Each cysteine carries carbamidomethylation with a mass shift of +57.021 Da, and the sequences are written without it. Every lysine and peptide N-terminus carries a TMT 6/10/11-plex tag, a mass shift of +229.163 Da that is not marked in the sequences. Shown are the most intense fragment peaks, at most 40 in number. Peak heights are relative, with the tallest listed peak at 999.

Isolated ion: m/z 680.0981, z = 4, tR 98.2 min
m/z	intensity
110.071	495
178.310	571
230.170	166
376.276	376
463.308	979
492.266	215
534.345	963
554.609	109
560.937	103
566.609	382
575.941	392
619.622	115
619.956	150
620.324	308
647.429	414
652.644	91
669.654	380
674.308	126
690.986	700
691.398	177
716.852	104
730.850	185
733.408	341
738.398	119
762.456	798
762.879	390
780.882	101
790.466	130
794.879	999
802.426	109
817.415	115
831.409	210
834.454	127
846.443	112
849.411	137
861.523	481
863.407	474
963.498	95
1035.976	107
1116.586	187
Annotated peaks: 376.276 (y1 +K); 463.308 (y2 +S); 534.345 (y3 +A); 647.429 (y4 +L); 762.456 (y5 +D); 861.523 (y6 +V); 492.266 (b2 +FD); 620.324 (b4 +AG); 733.408 (b5 +L); 834.454 (b6 +T); 863.407 (b13^2+); 1035.976 (b16^2+ +MVD); 110.071 (Imm-H); 230.170 (intact tag)
Likeliest peptide: FDAGLTESQM(ox)IQHMVDLASK with a sodium ion in place of a proton (+21.982 Da); the site is not settled
Match probability: 0.90
Close rivals: none close
Measured neutral mass: 2716.363 Da

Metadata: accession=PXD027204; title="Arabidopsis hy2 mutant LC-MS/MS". Source organism: Arabidopsis thaliana. Experimental condition: strain: Col-4; material: seedlings; genotype: wild type; medium: half-strength Murashige and Skoog, 1% sucrose, agar; fraction: 5. Cleavage enzyme: trypsin. The mass spectrometer used was Orbitrap Fusion Lumos, with HCD as the fragmentation method.